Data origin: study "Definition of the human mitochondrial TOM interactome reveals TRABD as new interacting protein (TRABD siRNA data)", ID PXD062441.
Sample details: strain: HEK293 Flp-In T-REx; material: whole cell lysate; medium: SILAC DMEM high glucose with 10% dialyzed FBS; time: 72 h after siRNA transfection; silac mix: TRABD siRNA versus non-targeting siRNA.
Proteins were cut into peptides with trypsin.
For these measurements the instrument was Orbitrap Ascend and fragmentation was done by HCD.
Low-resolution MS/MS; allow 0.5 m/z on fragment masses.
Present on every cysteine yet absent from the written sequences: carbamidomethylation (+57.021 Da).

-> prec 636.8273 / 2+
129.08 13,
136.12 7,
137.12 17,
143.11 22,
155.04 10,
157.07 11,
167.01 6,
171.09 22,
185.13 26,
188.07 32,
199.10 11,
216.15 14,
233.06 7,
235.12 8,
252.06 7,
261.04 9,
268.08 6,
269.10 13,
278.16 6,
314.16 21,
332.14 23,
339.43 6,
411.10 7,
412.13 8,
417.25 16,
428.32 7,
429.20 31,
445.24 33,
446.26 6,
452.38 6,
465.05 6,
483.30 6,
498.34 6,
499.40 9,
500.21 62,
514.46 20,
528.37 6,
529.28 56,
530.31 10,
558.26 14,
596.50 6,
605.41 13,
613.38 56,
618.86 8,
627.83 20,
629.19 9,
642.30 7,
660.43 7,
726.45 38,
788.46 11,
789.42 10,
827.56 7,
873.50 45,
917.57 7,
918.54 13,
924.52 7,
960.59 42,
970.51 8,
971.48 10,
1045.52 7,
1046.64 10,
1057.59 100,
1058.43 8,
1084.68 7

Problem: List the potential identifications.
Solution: NTPSFLIACNK[Label:13C(6)15N(2)] [99%]

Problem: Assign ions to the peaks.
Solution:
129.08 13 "?",
136.12 7 "?",
137.12 17 "y1-H2O",
143.11 22 "?",
155.04 10 "y1",
157.07 11 "?",
167.01 6 "?",
171.09 22 "?",
185.13 26 "?",
188.07 32 "a2",
199.10 11 "b2-NH3",
216.15 14 "b2",
233.06 7 "?",
235.12 8 "?",
252.06 7 "?",
261.04 9 "?",
268.08 6 "?",
269.10 13 "y2",
278.16 6 "?",
314.16 21 "?",
332.14 23 "?",
339.43 6 "?",
411.10 7 "?",
412.13 8 "y3-NH3",
417.25 16 "?",
428.32 7 "?",
429.20 31 "y3",
445.24 33 "?",
446.26 6 "?",
452.38 6 "?",
465.05 6 "?",
483.30 6 "y4-NH3",
498.34 6 "?",
499.40 9 "?",
500.21 62 "y4",
514.46 20 "?",
528.37 6 "?",
529.28 56 "y9²⁺ or b5-H2O",
530.31 10 "?",
558.26 14 "?",
596.50 6 "?",
605.41 13 "?",
613.38 56 "y5",
618.86 8 "?",
627.83 20 "prec-H2O²⁺",
629.19 9 "?",
642.30 7 "b6-H2O",
660.43 7 "b6",
726.45 38 "y6",
788.46 11 "?",
789.42 10 "?",
827.56 7 "b8-NH3",
873.50 45 "y7",
917.57 7 "?",
918.54 13 "?",
924.52 7 "?",
960.59 42 "y8",
970.51 8 "?",
971.48 10 "?",
1045.52 7 "?",
1046.64 10 "?",
1057.59 100 "y9",
1058.43 8 "y9 isotope",
1084.68 7 "?"